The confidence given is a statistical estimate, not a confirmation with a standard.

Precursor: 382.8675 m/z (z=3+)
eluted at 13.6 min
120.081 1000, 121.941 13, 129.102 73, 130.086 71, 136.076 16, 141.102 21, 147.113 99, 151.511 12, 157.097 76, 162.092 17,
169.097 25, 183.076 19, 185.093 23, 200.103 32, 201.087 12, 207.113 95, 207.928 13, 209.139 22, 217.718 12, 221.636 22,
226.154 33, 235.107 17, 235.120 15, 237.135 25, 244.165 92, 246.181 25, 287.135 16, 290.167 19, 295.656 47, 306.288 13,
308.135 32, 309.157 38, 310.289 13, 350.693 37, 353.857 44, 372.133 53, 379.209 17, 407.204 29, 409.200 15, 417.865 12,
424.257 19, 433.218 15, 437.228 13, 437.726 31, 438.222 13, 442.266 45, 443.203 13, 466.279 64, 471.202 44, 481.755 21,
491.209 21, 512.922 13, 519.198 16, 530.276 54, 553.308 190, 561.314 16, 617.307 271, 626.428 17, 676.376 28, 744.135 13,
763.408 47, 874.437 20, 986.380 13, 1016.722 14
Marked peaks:
y1-H2O 129.10
y1-NH3 130.09
y1 147.11
a2 157.10
b2 185.09
y4^2 221.64
y2-H2O 226.15
y2 244.17
internal-AQS 287.14
y5^2 290.17
y10^3 353.86
y4-H2O 424.26
internal-PHPT 433.22
y8-H2O^2 437.23
y8-NH3^2 437.73
y4 442.27
y9^2 481.76
y5-H2O 561.31
y6 676.38
y7 763.41
y8-NH3 874.44
What it could be:
- SPAQSPHPTPK (almost certain)
Formula: C50H79N15O16
Share of listed intensity explained: 25%
Backbone bonds with an ion: 8 of 10
Neutral mass: 1145.581 Da

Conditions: Species sampled: Marchantia polymorpha. For digestion, trypsin was used. Fragment spectra were generated by HCD and measured on Orbitrap Exploris 480.